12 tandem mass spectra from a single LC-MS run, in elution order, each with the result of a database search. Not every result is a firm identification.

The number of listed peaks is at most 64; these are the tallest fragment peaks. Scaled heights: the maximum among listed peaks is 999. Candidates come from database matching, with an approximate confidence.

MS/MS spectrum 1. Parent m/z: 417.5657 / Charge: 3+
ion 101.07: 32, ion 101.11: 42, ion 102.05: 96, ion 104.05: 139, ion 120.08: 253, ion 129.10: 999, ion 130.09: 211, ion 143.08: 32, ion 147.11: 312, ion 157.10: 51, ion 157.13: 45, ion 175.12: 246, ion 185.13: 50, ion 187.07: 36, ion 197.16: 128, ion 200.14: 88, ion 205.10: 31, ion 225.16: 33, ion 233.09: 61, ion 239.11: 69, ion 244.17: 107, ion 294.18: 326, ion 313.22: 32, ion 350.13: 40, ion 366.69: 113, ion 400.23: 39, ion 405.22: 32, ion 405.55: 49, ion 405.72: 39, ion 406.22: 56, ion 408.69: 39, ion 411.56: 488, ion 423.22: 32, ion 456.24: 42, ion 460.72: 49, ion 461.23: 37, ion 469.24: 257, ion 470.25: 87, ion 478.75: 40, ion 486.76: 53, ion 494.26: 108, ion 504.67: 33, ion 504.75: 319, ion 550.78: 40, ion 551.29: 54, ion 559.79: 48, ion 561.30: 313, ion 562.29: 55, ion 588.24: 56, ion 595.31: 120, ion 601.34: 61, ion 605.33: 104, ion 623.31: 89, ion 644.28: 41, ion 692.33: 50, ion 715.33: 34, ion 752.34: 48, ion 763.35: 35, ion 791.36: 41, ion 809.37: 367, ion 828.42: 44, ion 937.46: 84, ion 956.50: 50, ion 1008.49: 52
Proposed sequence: KIAKGEEAEFK as its M+1 isotope (99%)
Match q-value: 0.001
Protein match: Small ribosomal subunit protein bS1 (Celly_0178, F0RGI8)
Residues: 535-545
Peak assignments: 101.11 = a1, 102.05 = imm. E, 120.08 = imm. F, 129.10 = y1-H2O, 130.09 = y1-NH3, 147.11 = y1, 157.13 = internal-IA-CO, 185.13 = internal-IA, 187.07 = internal-GE, 200.14 = internal-AK, 225.16 = b2-NH3, 294.18 = y2, 313.22 = b3, 405.22 = y3-H2O, 405.72 = b8-NH3++, 406.22 = b8-NH3++ 13C, 411.56 = precursor-NH3+++, 423.22 = y3, 460.72 = y8-NH3++, 469.24 = y8++, 470.25 = b9-NH3++, 478.75 = b9++, 494.26 = y4, 504.75 = y9++, 561.30 = y10++, 623.31 = y5, 752.34 = y6, 791.36 = y7-H2O, 809.37 = y7, 937.46 = y8, 956.50 = b9, 1008.49 = y9

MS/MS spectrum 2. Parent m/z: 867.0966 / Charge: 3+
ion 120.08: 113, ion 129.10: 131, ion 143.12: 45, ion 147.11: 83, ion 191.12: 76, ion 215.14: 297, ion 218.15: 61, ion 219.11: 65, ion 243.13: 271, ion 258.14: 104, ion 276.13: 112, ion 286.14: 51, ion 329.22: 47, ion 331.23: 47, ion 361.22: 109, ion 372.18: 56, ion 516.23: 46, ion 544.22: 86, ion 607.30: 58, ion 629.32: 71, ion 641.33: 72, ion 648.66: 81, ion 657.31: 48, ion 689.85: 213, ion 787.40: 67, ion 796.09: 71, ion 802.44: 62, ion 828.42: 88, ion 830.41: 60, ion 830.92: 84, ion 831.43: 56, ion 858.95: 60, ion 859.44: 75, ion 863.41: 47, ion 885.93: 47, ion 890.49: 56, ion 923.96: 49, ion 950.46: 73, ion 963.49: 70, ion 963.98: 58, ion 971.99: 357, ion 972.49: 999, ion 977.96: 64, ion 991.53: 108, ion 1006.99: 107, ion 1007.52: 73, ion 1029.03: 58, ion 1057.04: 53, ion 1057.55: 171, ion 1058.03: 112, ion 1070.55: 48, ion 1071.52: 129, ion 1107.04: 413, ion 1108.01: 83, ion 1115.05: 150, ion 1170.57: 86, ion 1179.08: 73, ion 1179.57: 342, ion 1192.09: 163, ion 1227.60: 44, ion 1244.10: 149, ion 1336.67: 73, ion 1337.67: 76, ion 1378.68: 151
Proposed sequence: IEEDGLPWSHVYNEKDVQEIAK (99%)
Error: +3.0 ppm
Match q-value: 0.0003
Protein match: Alkyl hydroperoxide reductase/ Thiol specific antioxidant/ Mal allergen (Celly_2819, F0RBI6)
Residues: 310-331
Peak assignments: 129.10 = y1-H2O, 147.11 = y1, 215.14 = a2, 218.15 = y2, 243.13 = b2, 286.14 = internal-DGL, 331.23 = y3, 372.18 = b3, 516.23 = a5, 544.22 = b5, 607.30 = internal-PWSHV, 629.32 = a6, 657.31 = b6, 802.44 = y7, 830.41 = y14++, 830.92 = y14++ 13C, 971.99 = y16++, 1057.04 = y18++, 1170.57 = y20-NH3++, 1179.08 = y20++, 1336.67 = y11, 1337.67 = y11 13C

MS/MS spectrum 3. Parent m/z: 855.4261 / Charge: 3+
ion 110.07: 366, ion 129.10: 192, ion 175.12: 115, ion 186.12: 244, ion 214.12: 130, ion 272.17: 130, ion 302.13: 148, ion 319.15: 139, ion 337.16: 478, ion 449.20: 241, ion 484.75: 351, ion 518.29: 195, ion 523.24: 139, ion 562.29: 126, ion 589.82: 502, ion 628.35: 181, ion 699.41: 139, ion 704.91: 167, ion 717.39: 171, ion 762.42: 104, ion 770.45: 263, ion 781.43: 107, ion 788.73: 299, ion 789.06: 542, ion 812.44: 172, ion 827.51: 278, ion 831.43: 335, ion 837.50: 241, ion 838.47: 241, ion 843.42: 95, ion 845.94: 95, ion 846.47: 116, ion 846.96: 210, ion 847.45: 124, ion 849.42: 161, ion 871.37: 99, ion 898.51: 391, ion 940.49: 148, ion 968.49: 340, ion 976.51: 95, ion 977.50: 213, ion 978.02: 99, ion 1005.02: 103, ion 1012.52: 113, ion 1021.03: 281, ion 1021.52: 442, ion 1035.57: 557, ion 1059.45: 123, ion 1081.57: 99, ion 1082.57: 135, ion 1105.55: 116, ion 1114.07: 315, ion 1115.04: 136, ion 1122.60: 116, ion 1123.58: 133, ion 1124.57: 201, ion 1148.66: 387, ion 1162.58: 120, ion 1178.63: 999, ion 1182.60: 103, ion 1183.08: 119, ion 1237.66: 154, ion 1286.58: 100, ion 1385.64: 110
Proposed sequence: AQHWSNFMGLNVPIHNGAETLAR as its M+1 isotope (99%)
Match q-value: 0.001
Protein match: Lipid A biosynthesis acyltransferase (Celly_2817, F0RBI4)
Residues: 198-220
Peak assignments: 110.07 = imm. H, 175.12 = y1, 186.12 = internal-NV-CO, 214.12 = internal-NV, 302.13 = internal-AET, 319.15 = b3-H2O, 337.16 = b3, 484.75 = y9++, 523.24 = b4, 589.82 = y11++, 717.39 = y7, 781.43 = y15++, 788.73 = y21+++, 789.06 = y21+++ 13C, 831.43 = y8, 846.96 = y16++, 849.42 = precursor-NH3+++, 871.37 = b7, 968.49 = y9, 977.50 = y18++, 1012.52 = y19-NH3++, 1021.03 = y19++, 1059.45 = b9, 1081.57 = y10, 1082.57 = y10 13C, 1105.55 = y20-NH3++, 1114.07 = y20++, 1178.63 = y11, 1182.60 = y21++, 1286.58 = b11, 1385.64 = b12

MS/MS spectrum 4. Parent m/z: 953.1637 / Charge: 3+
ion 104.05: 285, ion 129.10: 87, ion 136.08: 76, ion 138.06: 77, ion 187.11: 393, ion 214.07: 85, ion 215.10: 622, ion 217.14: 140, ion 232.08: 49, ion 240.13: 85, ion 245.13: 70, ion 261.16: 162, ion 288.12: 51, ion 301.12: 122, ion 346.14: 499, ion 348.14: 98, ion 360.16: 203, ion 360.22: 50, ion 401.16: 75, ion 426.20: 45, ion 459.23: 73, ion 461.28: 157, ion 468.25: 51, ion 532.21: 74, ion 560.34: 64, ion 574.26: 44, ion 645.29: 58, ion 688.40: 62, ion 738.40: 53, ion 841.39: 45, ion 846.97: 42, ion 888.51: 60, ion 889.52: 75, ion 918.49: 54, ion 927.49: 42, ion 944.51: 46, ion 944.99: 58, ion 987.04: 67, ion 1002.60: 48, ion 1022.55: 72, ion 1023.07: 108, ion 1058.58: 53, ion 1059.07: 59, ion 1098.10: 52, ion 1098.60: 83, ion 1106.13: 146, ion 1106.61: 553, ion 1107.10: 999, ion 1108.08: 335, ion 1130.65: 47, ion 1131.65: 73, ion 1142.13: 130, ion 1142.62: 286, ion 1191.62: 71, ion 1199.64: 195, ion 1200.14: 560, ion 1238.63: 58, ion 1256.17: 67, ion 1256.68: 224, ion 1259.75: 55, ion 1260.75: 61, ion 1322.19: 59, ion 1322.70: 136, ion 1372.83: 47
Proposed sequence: DVMIDAPAAIDDEQ[+0.9840]LKELSLQVTVNK as its M+1 isotope (90%)
Protein match: Aspartate--tRNA ligase (aspS, F0RAR2)
Residues: 559-584
Peak assignments: 104.05 = imm. M, 129.10 = y1-H2O, 187.11 = a2, 215.10 = b2, 217.14 = internal-MI-CO, 240.13 = internal-APA, 245.13 = internal-MI, 261.16 = y2, 346.14 = b3, 360.16 = internal-MID, 360.22 = y3, 459.23 = b4, 461.28 = y4, 468.25 = internal-PAAID, 560.34 = y5, 574.26 = b5, 645.29 = b6, 688.40 = y6, 888.51 = y8, 889.52 = y8 13C, 987.04 = y17++, 1022.55 = y18++, 1106.61 = y20++, 1107.10 = y20++ 13C, 1130.65 = y10, 1131.65 = y10 13C, 1142.13 = y21++, 1142.62 = y21++ 13C, 1199.64 = y22++, 1200.14 = y22++ 13C, 1256.17 = y23++

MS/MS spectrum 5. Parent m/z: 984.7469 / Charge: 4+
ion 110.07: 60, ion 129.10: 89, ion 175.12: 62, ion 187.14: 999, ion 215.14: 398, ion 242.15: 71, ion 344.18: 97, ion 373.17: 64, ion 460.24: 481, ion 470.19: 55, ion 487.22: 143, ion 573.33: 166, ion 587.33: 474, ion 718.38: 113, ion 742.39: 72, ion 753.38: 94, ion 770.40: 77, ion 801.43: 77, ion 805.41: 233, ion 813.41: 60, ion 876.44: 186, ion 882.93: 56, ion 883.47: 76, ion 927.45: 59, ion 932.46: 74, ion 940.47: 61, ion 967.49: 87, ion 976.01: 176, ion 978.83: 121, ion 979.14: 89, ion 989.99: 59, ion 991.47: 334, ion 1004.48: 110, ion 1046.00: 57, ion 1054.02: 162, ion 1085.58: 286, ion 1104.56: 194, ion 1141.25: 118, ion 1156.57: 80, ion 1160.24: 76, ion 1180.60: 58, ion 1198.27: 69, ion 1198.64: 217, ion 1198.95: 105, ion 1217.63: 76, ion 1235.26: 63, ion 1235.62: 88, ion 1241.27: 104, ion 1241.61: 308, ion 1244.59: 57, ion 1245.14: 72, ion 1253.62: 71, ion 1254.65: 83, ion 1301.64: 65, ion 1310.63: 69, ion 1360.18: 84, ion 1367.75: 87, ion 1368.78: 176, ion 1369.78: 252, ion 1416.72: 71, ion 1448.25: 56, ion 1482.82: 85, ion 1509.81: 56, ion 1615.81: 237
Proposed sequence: TIEN[+0.9840]GPDLAMVNSDKGITNLHVPSDVIIDASMPAMIR (65%); else TIENGPDLAMVNSDKGITN[+0.9840]LHVPSDVIIDASMPAMIR (10%); else TIENGPDLAMVN[+0.9840]SDKGITNLHVPSDVIIDASMPAMIR (10%); else another sequence or form (15%)
The doubt is over which residue is modified.
Protein match: Isocitrate dehydrogenase [NADP] (Celly_0015, F0RFA8)
Residues: 318-354
Peak assignments (top candidate): 110.07 = imm. H, 175.12 = y1, 187.14 = a2, 215.14 = b2, 344.18 = b3, 587.33 = y5, 718.38 = y6, 805.41 = y7, 876.44 = y8, 991.47 = y9, 1104.56 = y10, 1198.27 = y34+++, 1217.63 = y11, 1241.27 = y35+++, 1241.61 = y35+++ 13C, 1244.59 = b24-NH3++, 1301.64 = b25-H2O++, 1310.63 = b25++, 1360.18 = b26++, 1416.72 = b27++, 1615.81 = y15

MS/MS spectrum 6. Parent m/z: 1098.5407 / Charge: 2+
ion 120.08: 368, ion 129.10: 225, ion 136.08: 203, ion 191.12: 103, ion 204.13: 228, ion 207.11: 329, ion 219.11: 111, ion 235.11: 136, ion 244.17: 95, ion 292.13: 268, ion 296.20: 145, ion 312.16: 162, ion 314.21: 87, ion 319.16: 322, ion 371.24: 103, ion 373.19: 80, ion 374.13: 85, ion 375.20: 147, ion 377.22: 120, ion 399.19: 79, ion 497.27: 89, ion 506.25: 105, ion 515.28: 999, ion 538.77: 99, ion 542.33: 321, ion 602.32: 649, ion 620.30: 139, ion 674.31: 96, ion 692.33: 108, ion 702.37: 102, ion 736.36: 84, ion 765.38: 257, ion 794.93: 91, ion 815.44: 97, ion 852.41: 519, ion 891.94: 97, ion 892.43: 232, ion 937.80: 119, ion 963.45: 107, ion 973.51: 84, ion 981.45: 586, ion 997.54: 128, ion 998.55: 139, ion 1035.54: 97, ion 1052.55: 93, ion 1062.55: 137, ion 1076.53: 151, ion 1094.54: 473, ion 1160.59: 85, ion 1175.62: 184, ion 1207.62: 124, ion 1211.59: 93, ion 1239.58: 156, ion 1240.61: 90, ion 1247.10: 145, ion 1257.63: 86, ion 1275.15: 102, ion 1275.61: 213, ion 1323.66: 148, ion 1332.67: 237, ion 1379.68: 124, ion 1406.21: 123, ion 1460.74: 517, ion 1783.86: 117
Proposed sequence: LFNMMVPEQAGYINDVLNK (55%); else another sequence or form (45%)
Peak assignments: 120.08 = imm. F, 129.10 = y1-H2O, 136.08 = imm. Y, 375.20 = b3, 506.25 = b4, 702.37 = y6, 736.36 = b6, 1035.54 = y9, 1460.74 = y13

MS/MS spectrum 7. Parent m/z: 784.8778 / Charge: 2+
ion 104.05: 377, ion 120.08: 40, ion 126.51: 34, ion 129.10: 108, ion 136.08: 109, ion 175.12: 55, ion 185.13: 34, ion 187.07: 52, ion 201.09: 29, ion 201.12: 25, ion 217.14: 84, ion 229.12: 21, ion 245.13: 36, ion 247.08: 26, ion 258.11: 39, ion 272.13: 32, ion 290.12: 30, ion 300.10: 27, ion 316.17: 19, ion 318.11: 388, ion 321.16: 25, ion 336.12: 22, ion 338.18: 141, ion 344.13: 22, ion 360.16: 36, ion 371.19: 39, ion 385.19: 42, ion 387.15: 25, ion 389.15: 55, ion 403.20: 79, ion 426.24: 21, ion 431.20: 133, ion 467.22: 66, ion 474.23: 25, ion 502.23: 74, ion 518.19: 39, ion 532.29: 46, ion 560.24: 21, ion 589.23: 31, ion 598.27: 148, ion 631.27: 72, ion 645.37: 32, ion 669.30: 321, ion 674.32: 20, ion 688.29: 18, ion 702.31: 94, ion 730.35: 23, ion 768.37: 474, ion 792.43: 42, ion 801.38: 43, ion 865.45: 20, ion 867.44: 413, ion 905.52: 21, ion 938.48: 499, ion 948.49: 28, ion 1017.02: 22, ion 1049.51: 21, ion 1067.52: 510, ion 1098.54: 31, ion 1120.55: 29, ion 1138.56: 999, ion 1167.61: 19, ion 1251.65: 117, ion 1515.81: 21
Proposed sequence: ADMIAEAVVAMEYR (99%)
Error: +2.3 ppm
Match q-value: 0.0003
Protein match: Dihydrolipoyl dehydrogenase (Celly_3023, F0RCV8)
Residues: 440-453
Peak assignments: 104.05 = imm. M, 136.08 = imm. Y, 175.12 = y1, 185.13 = internal-IA, 187.07 = b2, 201.09 = internal-AE, 217.14 = internal-MI-CO, 245.13 = internal-MI, 247.08 = internal-DM, 290.12 = a3, 300.10 = b3-H2O, 316.17 = internal-MIA, 318.11 = b3, 321.16 = y2-NH3, 338.18 = y2, 360.16 = internal-DMI, 371.19 = internal-AEAV, 403.20 = a4, 431.20 = b4, 467.22 = y3, 474.23 = a5, 502.23 = b5, 598.27 = y4, 631.27 = b6, 669.30 = y5, 674.32 = a7, 702.31 = b7, 768.37 = y6, 801.38 = b8, 867.44 = y7, 938.48 = y8, 1049.51 = y9-H2O, 1067.52 = y9, 1120.55 = y10-H2O, 1138.56 = y10, 1251.65 = y11

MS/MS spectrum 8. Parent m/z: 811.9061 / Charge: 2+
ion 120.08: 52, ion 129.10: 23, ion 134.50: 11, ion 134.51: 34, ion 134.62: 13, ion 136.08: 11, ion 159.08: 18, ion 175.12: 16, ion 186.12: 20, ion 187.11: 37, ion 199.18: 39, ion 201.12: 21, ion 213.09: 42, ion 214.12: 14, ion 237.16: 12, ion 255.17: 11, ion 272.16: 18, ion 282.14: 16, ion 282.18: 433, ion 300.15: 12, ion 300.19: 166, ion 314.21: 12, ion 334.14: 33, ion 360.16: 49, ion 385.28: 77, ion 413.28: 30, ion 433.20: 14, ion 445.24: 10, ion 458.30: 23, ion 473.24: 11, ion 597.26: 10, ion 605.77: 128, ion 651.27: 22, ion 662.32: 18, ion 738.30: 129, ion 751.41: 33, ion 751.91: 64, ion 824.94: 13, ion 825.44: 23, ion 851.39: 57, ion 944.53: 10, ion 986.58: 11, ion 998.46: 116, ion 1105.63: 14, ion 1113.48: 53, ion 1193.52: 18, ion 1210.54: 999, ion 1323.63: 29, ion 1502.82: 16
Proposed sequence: VSLIPDFISNCGMAR (90%)
Protein match: Glu/Leu/Phe/Val dehydrogenase (Celly_2037, F0RDU8)
Residues: 339-353
Peak assignments: 120.08 = imm. F, 175.12 = y1, 187.11 = b2, 201.12 = internal-SL, 213.09 = internal-PD, 282.18 = b3-H2O, 300.19 = b3, 314.21 = internal-SLI, 360.16 = internal-PDF, 385.28 = a4, 413.28 = b4, 473.24 = internal-IPDF, 597.26 = y11-NH3++, 605.77 = y11++, 651.27 = y6, 662.32 = y12++, 738.30 = y7, 851.39 = y8, 998.46 = y9, 1113.48 = y10, 1193.52 = y11-NH3, 1210.54 = y11, 1323.63 = y12

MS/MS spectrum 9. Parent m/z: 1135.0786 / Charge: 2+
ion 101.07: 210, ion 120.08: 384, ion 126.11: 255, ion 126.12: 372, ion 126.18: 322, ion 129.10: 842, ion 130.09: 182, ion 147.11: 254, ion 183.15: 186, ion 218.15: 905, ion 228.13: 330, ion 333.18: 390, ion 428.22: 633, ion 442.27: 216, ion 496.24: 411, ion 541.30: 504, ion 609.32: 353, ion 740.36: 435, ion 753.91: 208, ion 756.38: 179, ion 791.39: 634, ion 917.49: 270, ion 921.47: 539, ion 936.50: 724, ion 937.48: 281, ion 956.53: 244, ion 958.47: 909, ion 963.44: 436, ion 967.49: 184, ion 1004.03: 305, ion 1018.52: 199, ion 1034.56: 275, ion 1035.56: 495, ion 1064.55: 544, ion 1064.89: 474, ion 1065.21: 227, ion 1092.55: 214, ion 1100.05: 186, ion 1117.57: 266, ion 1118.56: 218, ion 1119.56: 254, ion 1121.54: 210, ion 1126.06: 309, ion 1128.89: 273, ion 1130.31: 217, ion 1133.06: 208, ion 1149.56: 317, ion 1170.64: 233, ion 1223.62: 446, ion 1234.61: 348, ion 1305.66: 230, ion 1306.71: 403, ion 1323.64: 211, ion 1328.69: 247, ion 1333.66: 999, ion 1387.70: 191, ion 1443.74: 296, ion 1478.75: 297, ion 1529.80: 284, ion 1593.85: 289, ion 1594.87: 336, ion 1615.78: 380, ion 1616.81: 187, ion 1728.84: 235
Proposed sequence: AAGLDIIDGDSAIVPVMLYDAK with a sodium ion in place of a proton (+21.982 Da); the site is not settled (90%)
Protein match: 2-amino-3-ketobutyrate coenzyme A ligase (kbl, F0RGP3)
Residues: 315-336
Peak assignments: 129.10 = y1-H2O, 130.09 = y1-NH3, 147.11 = y1, 218.15 = y2, 333.18 = y3, 428.22 = b5, 496.24 = y4, 541.30 = b6, 609.32 = y5, 740.36 = y6, 791.39 = b8, 921.47 = y17++, 936.50 = y8, 963.44 = b10, 1018.52 = y9-NH3, 1035.56 = y9, 1126.06 = precursor-H2O++, 1234.61 = b13, 1306.71 = y12, 1333.66 = b14, 1478.75 = y14, 1529.80 = b16, 1615.78 = y15, 1728.84 = y16

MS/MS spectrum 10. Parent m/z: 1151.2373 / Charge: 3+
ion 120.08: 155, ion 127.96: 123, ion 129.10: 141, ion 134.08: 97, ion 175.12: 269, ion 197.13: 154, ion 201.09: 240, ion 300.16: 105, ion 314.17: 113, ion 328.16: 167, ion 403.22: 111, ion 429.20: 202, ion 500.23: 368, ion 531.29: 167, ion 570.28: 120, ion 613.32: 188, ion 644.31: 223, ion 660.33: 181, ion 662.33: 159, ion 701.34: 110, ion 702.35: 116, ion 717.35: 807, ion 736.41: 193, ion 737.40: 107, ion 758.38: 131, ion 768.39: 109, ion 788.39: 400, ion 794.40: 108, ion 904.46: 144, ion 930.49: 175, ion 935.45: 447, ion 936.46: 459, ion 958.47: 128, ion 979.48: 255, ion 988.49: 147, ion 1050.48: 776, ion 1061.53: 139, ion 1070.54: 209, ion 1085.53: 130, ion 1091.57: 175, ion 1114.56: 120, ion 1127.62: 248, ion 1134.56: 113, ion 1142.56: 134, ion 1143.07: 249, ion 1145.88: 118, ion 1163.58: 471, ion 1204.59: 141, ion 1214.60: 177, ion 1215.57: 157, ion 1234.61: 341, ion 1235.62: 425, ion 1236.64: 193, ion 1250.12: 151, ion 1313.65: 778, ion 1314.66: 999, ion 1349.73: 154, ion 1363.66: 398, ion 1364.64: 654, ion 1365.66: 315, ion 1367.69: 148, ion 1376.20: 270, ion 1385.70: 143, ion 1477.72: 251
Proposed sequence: AEIDAITENKEVPTFTNTIEALDFAGQ[+0.9840]QLDR as its M+1 isotope (85%); else another sequence or form (15%)
Protein match: Oligopeptidase A (Celly_2107, F0REF3)
Residues: 34-64
Peak assignments: 120.08 = imm. F, 175.12 = y1, 197.13 = internal-VP, 201.09 = b2, 314.17 = b3, 403.22 = y3, 429.20 = b4, 500.23 = b5, 531.29 = y4, 613.32 = b6, 660.33 = y5, 717.35 = y6, 788.39 = y7, 935.45 = y8, 979.48 = b18-NH3++, 1050.48 = y9, 1085.53 = b10, 1163.58 = y10, 1214.60 = b11, 1234.61 = y11, 1235.62 = y11 13C, 1250.12 = b23-NH3++, 1313.65 = b12, 1314.66 = b12 13C, 1363.66 = y12, 1367.69 = b25++

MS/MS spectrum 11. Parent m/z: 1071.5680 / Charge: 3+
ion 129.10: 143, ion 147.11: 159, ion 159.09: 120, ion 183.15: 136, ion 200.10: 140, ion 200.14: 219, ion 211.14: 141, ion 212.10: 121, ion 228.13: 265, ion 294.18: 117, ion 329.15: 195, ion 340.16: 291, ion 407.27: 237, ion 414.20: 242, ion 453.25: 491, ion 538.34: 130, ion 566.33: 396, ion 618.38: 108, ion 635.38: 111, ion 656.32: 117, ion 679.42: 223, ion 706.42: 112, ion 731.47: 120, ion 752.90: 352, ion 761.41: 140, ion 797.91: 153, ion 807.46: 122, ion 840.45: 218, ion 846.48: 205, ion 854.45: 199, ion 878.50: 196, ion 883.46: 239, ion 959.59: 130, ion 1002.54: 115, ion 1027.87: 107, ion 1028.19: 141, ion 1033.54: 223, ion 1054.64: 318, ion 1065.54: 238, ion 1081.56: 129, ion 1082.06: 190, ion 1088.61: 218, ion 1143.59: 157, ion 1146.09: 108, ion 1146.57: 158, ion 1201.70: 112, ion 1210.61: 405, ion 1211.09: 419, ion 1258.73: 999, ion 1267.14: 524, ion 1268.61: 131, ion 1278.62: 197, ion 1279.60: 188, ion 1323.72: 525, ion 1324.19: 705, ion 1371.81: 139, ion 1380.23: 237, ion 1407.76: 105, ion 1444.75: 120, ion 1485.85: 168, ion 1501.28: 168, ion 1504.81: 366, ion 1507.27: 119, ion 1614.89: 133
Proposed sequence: IPNQLLIEESRNNWPSTNNLATALDLFK as its M+1 isotope (99%)
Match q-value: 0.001
Protein match: Uncharacterized protein (Celly_0349, F0RHS5)
Residues: 195-222
Peak assignments: 129.10 = y1-H2O, 147.11 = y1, 159.09 = imm. W, 183.15 = a2, 200.14 = internal-NL-CO, 211.14 = b2, 212.10 = internal-PN, 228.13 = internal-NL, 294.18 = y2, 340.16 = internal-PNQ, 407.27 = y3, 453.25 = b4, 538.34 = a5, 566.33 = b5, 635.38 = y5, 679.42 = b6, 706.42 = y6, 752.90 = y14++, 761.41 = b13++, 807.46 = y7, 854.45 = b14++, 878.50 = y8, 1033.54 = y27+++, 1065.54 = precursor-NH3+++, 1081.56 = y19++, 1082.06 = y19++ 13C, 1088.61 = y10-NH3, 1146.09 = y20++, 1210.61 = y21++, 1267.14 = y22++, 1380.23 = y24++, 1407.76 = b12, 1501.28 = y26++, 1504.81 = y14

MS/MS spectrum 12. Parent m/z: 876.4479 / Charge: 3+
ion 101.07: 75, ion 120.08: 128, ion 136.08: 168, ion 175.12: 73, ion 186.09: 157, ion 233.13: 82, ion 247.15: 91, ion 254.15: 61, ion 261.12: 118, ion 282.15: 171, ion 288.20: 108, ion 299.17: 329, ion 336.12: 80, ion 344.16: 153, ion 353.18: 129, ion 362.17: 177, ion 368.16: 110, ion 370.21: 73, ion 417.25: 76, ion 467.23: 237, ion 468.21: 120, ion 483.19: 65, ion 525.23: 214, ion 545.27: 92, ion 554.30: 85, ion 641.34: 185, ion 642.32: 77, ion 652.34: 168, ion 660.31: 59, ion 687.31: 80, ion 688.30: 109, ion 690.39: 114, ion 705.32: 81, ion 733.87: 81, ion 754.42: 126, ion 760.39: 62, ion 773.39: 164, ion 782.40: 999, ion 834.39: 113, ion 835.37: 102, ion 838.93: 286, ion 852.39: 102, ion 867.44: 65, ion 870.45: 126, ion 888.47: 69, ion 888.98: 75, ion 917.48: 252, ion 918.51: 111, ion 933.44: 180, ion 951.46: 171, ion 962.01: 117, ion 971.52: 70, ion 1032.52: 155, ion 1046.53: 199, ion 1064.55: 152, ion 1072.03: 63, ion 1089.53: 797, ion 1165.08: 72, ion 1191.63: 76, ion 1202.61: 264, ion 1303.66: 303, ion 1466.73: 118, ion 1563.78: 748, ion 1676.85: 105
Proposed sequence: QGLADGYFVLPYTIGDYLSHEIR (99%)
Error: +5.7 ppm
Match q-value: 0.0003
Protein match: succinate dehydrogenase (Celly_1407, F0RHX0)
Residues: 472-494
Peak assignments: 101.07 = a1, 120.08 = imm. F, 136.08 = imm. Y, 175.12 = y1, 186.09 = b2, 233.13 = internal-PY-CO, 247.15 = internal-FV, 261.12 = internal-PY, 282.15 = b3-NH3, 288.20 = y2, 299.17 = b3, 336.12 = internal-DGY, 344.16 = internal-PYT-H2O, 353.18 = b4-NH3, 362.17 = internal-PYT, 368.16 = internal-GYF, 370.21 = b4, 417.25 = y3, 467.23 = b5-H2O, 468.21 = b5-NH3, 483.19 = internal-DGYF, 525.23 = b6-NH3, 545.27 = y9++, 554.30 = y4, 641.34 = y5, 652.34 = y11++, 687.31 = b7-H2O, 688.30 = b7-NH3, 705.32 = b7, 733.87 = y12++, 754.42 = y6, 773.39 = y13-H2O++, 782.40 = y13++, 834.39 = b8-H2O, 835.37 = b8-NH3, 838.93 = y14++, 852.39 = b8, 870.45 = precursor-H2O+++, 888.47 = y15++, 917.48 = y7, 933.44 = b9-H2O, 951.46 = b9, 962.01 = y16++, 1032.52 = y8, 1046.53 = b10-H2O, 1064.55 = b10, 1072.03 = y18++, 1089.53 = y9, 1165.08 = y20++, 1202.61 = y10, 1303.66 = y11, 1466.73 = y12, 1563.78 = y13, 1676.85 = y14

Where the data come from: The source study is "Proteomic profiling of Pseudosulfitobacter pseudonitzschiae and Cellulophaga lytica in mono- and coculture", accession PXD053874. The study's record names Cellulophaga lytica and Pseudosulfitobacter pseudonitzschiae. The sample: material: cells from agar colonies; medium: RMAR agar (1.2% agar). Proteolytic enzyme: trypsin. MS2 spectra: HCD, acquired on Orbitrap Exploris 480.